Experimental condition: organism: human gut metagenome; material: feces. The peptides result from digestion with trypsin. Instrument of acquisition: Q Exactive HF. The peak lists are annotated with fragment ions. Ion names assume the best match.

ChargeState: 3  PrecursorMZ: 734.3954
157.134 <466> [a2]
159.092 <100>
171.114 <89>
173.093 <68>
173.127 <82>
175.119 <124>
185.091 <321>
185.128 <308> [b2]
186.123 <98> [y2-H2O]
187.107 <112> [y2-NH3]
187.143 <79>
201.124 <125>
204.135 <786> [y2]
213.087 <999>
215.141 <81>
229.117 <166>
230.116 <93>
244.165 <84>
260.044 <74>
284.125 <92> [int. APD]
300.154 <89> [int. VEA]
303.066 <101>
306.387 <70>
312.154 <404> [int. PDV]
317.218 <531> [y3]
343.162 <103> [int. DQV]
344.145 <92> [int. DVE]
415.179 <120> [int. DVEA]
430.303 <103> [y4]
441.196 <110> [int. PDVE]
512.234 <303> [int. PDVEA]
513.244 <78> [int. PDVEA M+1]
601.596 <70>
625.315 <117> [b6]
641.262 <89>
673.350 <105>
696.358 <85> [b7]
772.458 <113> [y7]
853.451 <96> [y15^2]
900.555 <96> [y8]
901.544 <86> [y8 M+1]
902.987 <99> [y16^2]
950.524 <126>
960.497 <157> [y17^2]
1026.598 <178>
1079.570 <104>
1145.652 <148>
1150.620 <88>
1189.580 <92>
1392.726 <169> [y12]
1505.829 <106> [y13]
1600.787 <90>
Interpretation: IAPDVEALAEEYKDQVIIGK
Confidence in the match: 0.99
Explained intensity: 57%
Measured neutral mass: 2200.164 Da
Order taken from the database: I1-A2, A9-Y12, D14-V16, G19-K20